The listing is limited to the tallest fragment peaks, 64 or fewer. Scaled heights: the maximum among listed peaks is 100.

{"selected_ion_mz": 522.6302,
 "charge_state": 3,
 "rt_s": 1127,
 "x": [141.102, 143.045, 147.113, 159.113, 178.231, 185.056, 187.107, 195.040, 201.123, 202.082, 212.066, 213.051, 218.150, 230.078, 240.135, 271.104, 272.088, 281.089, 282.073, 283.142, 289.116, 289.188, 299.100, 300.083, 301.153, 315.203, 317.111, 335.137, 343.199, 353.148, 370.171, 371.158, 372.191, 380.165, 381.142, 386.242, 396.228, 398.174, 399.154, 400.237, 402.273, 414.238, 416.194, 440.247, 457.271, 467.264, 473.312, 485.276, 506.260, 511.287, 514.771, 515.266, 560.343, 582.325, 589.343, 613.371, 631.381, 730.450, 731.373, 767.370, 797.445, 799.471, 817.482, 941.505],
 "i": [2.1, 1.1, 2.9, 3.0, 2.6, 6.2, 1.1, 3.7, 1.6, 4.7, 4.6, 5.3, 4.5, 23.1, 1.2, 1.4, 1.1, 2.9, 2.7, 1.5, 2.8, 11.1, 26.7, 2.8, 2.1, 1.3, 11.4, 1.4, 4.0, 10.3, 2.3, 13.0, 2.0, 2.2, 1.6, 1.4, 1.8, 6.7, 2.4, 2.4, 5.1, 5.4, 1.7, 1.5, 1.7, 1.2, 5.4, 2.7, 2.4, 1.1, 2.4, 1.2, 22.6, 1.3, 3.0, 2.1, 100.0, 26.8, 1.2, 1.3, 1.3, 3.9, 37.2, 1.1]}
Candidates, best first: {"LKEVEAVAHPIMTK": "55%", "none of these": "45%"}
Precursor neutral mass: 1564.869 Da
Matched peaks:
y_1: 147.113
y_8-NH3 2+: 440.247
b_5-NH3: 582.325
y_5: 589.343
y_7: 797.445

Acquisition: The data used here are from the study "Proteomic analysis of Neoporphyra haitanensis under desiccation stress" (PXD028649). Organism of origin: Pyropia haitanensis. Sample details: material: thalli; treatment: hydrated (control). Proteolysis was carried out with trypsin. How were the spectra acquired? On Orbitrap Fusion Lumos, using HCD.